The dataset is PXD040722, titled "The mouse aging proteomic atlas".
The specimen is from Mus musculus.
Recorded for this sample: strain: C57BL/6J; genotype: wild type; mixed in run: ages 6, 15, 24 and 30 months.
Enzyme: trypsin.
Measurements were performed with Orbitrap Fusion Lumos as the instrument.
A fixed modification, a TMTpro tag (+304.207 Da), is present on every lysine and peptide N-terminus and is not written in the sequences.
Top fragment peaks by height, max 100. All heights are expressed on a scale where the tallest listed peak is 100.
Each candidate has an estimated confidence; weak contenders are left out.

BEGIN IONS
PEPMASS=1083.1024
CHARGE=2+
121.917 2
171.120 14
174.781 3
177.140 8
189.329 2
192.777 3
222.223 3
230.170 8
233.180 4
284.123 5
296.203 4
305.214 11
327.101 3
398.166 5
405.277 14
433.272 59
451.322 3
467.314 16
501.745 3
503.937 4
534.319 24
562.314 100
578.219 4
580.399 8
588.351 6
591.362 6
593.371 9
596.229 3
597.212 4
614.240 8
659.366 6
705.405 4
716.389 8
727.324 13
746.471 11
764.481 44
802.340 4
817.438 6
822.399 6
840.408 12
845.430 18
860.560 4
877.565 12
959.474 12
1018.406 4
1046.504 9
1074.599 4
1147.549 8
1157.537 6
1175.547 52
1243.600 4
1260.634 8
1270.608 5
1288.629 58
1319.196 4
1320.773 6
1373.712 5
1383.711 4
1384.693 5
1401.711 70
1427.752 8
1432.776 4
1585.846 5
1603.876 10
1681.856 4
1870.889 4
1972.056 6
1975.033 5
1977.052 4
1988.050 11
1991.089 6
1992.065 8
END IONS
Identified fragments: 451.322: y1 +K, 764.481: y4 +P(+15.99)SL, 877.565: y5 +L, 1320.773: y9, 1603.876: y12 +PGE, 433.272: b1 +Q, 562.314: b2 +E, 659.366: b3 +P, 716.389: b4 +G, 845.430: b5 +E, 959.474: b6 +N, 1046.504: b7 +S, 1175.547: b8 +E, 1288.629: b9 +I, 1401.711: b10 +L, 746.471: y4-H2O, 1432.776: y10-NH3, 1157.537: b8-H2O, 1270.608: b9-H2O, 1383.711: b10-H2O, 1384.693: b10-NH3, 405.277: a1, 534.319: a2, 817.438: a5, 1147.549: a8, 1260.634: a9, 1373.712: a10, 284.123: EPG internal, 398.166: PGEN internal, 614.240: PGENSE internal, 305.214: cleaved tag
Best match: QEPGENSEILP(+15.99)SLK
Certainty: low
Competing matches: n/a
Observed mass: 2164.190 Da